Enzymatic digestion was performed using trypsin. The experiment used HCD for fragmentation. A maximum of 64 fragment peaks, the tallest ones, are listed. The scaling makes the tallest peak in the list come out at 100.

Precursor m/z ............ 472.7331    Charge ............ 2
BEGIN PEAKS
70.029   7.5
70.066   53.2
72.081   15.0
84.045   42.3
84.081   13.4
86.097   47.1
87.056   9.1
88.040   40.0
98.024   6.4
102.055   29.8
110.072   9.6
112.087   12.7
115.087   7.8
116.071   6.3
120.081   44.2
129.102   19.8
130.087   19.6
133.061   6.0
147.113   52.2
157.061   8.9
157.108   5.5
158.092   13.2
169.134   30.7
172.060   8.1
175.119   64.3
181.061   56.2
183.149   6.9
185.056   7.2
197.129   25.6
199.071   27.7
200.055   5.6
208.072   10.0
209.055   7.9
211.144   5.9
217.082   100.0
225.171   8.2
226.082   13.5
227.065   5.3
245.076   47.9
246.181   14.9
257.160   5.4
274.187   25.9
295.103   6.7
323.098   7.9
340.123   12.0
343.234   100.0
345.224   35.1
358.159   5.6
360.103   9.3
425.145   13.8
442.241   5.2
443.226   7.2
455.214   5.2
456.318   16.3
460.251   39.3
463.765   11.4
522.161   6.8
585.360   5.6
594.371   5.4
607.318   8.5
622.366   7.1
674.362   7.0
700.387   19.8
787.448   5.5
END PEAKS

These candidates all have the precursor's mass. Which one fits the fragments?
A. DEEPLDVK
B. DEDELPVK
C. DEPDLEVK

Final answer: B, DEDELPVK. Matched b and y ions: 4 for A, 8 for B and 4 for C.

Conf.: high
Ions assigned: 147.113 -> y1, 246.181 -> y2, 343.234 -> y3, 456.318 -> y4, 585.360 -> y5, 700.387 -> y6, 245.076 -> b2, 360.103 -> b3, 129.102 -> y1-H2O, 130.087 -> y1-NH3, 227.065 -> b2-H2O, 88.040 -> a1, 217.082 -> a2, 169.134 -> int(PV-CO), 183.149 -> int(LP-CO), 197.129 -> int(PV), 211.144 -> int(LP), 358.159 -> int(DEL), 455.214 -> int(DELP), 70.066 -> Imm-P, 72.081 -> Imm-V, 84.045 -> Imm-E-H2O, 84.081 -> Imm-K-NH3, 86.097 -> Imm-L/I, 102.055 -> Imm-E